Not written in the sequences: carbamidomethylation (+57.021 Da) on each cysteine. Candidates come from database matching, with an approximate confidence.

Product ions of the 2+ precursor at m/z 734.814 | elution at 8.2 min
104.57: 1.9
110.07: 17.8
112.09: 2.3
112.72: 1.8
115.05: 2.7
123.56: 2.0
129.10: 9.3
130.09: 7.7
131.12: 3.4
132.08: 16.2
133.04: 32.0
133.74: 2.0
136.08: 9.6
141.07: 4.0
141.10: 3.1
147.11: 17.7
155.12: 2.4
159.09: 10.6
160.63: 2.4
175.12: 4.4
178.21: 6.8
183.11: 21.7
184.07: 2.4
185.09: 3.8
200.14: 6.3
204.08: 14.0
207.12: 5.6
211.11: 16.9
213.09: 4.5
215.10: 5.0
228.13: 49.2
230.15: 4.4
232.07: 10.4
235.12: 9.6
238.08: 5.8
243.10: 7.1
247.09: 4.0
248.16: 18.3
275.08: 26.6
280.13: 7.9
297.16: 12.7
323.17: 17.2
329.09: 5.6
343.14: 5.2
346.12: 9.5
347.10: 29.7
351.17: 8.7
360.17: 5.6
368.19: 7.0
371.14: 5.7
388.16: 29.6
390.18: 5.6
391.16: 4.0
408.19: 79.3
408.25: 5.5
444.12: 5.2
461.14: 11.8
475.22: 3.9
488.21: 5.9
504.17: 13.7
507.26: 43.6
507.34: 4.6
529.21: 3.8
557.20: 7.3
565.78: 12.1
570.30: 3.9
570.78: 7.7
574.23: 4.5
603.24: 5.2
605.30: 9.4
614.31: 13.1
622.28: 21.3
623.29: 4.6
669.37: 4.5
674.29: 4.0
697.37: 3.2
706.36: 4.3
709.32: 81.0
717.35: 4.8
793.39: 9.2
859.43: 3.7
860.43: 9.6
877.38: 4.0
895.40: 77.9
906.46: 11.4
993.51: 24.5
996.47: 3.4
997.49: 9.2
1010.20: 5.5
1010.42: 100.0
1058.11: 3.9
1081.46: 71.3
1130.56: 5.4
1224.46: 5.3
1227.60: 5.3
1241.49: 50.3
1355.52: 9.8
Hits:
- INCADWSDVCTK (confident, 99%)
Modified residues: only the fixed ones
Matched intensity: 70%
Bonds covered: 11 of 11
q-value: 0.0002
Neutral mass: 1467.613 Da
Assigned peaks:
147.11 y1
248.16 y2
408.19 y3
507.26 y4
622.28 y5
709.32 y6
895.40 y7
1010.42 y8
1081.46 y9
1241.49 y10
1355.52 y11
228.13 b2
388.16 b3
574.23 b5
129.10 y1-H2O
130.09 y1-NH3
230.15 y2-H2O
390.18 y3-H2O
391.16 y3-NH3
877.38 y7-H2O
1224.46 y10-NH3
211.11 b2-NH3
371.14 b3-NH3
557.20 b5-NH3
200.14 a2
360.17 a3
204.08 int(CA-CO)
215.10 int(DV)
232.07 int(CA)
247.09 int(NC-CO)
275.08 int(NC)
346.12 int(NCA)
347.10 int(CAD)
461.14 int(NCAD)
488.21 int(WSDV)
504.17 int(DWSD)
133.04 immonium C(cam)
159.09 immonium W

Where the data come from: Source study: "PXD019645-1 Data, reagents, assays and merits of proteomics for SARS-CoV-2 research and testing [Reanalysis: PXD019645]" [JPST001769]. Digestion was done with trypsin. Spectra were acquired on Orbitrap Fusion Lumos.